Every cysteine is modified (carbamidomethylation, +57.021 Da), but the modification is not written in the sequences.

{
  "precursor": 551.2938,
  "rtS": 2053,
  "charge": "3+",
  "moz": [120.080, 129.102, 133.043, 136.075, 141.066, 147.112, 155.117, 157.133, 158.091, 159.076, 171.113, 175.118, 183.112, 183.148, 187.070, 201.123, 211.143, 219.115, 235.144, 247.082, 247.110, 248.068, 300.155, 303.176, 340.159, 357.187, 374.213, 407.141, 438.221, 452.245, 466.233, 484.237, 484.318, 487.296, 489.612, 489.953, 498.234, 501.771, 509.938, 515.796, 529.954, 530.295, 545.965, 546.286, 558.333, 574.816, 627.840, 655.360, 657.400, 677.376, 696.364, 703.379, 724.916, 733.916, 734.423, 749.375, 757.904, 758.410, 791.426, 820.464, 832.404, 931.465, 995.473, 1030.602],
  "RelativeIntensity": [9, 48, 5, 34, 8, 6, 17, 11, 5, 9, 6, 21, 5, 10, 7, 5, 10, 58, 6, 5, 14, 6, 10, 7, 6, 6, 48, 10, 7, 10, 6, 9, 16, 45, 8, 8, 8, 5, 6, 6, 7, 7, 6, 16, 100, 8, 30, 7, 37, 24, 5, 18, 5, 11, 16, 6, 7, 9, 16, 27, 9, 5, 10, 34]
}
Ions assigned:
mz,ion
175.118,y1
303.176,y2
374.213,y3
487.296,y4
558.333,y5
657.400,y6
820.464,y7
1030.602,y9
515.796,y9 2+
703.379,y12 2+
247.110,b2
407.141,b3
832.404,b7
995.473,b8
498.234,b8 2+
158.091,y1-NH3
357.187,y3-NH3
183.112,b2-CH4SO
931.465,b8-CH4SO
219.115,a2
171.113,internal-VA
183.148,internal-PL-CO
211.143,internal-PL
248.068,internal-CS
133.043,immonium C(cam)
136.075,immonium Y
Assignment: M(+15.99)VCSKPLYVAIAQR
Confidence in the match: 99%
Mods: oxidation on M1
Elemental formula: C72H122N20O20S2
Error: +0.6 ppm
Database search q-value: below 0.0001
From protein: Polyadenylate-binding protein (pab-1, Q9U302)
Neutral mass: 1650.860 Da

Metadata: This one is from Caenorhabditis elegans. Immunoprecipitation-mass spectrometry was used to identify protein components of PGL granules in heat-stressed Caenorhabditis elegans embryos. GFP::PGL-3 was pulled down with GFP-Trap beads from extracts of embryos grown at 26 °C and compared with a GFP-only control pull-down. Sample details: material: embryos; treatment: heat stress (26 °C); extract: GFP-Trap immunoprecipitation. The sample was digested using trypsin. Setup: Orbitrap Exploris 480, HCD.